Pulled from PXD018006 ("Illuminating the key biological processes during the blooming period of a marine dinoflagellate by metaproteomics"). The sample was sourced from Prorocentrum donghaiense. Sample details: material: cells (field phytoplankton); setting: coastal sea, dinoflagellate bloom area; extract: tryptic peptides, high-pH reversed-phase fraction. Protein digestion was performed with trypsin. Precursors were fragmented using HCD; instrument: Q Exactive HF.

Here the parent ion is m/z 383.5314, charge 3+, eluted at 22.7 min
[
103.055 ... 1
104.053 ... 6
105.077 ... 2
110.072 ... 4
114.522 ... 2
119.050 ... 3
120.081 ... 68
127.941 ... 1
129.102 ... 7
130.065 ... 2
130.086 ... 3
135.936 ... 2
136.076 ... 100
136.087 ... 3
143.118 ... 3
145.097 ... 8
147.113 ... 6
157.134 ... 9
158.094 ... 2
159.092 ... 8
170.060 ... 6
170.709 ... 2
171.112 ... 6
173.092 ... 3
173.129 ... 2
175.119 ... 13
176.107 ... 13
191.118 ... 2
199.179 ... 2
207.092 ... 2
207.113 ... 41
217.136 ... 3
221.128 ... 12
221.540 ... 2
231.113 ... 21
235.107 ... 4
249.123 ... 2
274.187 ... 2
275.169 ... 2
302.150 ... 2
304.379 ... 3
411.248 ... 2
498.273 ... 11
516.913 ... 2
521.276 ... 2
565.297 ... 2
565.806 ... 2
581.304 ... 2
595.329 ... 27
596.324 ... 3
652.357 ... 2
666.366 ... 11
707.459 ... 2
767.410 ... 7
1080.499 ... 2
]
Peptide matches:
1. AYFTAPSHVR: confident
Mods: none; Calculated mass: 1147.5774 Da; Share of listed intensity explained: 73%; Cleavages seen: 8 of 9; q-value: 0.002; Precursor neutral mass: 1147.572 Da
Fragment annotation:
ion	m/z
Imm-Y	136.076
Imm-F	120.081
a2	207.113
y5	595.329
FT-18 internal	231.113
y1	175.119
FT-28 internal	221.128
y4	498.273
y6	666.366
TA-28 internal	145.097
y7	767.410
b2	235.107
Imm-H	110.072
TA internal	173.092
FT internal	249.123
y3	411.248
y2	274.187
y1-17	158.094